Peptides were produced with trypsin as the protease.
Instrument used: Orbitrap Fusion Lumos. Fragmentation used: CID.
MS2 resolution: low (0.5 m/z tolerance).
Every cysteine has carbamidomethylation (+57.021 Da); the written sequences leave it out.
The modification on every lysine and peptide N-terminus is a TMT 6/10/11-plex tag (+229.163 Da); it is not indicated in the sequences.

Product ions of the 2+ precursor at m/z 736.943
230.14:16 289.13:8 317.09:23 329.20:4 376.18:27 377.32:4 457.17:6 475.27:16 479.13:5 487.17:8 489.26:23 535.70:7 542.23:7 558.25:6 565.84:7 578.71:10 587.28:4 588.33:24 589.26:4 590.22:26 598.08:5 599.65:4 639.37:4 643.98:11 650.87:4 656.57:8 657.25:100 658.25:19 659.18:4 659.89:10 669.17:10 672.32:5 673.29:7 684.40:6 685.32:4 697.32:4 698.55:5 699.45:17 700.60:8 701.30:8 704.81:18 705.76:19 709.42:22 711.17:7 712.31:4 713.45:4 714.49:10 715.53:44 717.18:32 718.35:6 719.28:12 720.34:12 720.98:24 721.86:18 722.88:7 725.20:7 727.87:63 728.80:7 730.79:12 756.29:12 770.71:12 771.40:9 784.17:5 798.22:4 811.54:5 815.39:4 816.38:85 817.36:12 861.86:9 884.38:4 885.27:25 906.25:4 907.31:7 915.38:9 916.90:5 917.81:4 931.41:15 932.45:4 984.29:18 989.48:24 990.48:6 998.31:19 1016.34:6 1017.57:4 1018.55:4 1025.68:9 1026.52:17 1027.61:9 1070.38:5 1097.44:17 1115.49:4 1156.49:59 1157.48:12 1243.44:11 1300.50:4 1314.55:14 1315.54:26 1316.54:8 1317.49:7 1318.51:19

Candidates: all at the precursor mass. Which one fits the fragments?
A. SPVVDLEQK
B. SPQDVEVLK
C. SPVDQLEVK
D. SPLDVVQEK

B
b and y ions that find a matching peak: 7 for A, 15 for B, 9 for C and 5 for D.

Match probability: 0.99
Peaks accounted for: 376.18 is y1, 489.26 is y2, 588.33 is y3, 717.18 is y4, 816.38 is y5, 931.41 is y6, 1156.49 is y8, 578.71 is y8^2, 317.09 is b1, 542.23 is b3, 657.25 is b4, 756.29 is b5, 885.27 is b6, 984.29 is b7, 1097.44 is b8, 289.13 is a1, 727.87 is parent-H2O^2, 377.32 is y1+i, 589.26 is y3+i, 658.25 is b4+i, 718.35 is y4+i, 817.36 is y5+i, 932.45 is y6+i, 1157.48 is y8+i